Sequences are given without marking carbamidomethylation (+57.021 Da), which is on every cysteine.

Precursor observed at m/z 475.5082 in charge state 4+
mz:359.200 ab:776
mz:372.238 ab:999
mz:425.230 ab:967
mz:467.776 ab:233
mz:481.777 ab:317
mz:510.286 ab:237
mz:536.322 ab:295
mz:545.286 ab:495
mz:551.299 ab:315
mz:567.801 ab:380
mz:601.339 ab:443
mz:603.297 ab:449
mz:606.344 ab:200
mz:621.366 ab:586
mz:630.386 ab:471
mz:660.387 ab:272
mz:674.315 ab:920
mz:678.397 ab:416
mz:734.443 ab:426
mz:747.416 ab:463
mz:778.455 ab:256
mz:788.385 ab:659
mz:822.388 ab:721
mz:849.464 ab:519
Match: DKGLHAINLGDSGFTVVR
Est. probability: 0.90
Mods: none | Molecular formula: C83H135N25O26 | Intensity explained: 44% | Protein match: Probable protein phosphatase 2C 80 (At5g66720, Q9LVQ8) | Measured neutral mass: 1898.004 Da
Labelled peaks: 621.366: y5, 678.397: y6, 551.299: b5, 849.464: b8, 425.230: b8++, 481.777: b9++, 510.286: b10++, 567.801: b11++, 660.387: y6-H2O, 747.416: y7-H2O, 359.200: b7-H2O++

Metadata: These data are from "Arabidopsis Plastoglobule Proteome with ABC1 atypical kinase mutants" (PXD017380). This one is from Arabidopsis thaliana. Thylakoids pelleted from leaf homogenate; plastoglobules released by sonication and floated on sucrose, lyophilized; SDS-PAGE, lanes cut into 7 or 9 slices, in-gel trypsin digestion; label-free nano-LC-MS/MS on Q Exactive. Conditions of this sample: strain: Col-0; time: 2.5 weeks growth; medium: soil, 16 hour photoperiod. Digestion protease: trypsin. Spectra were acquired on Q Exactive.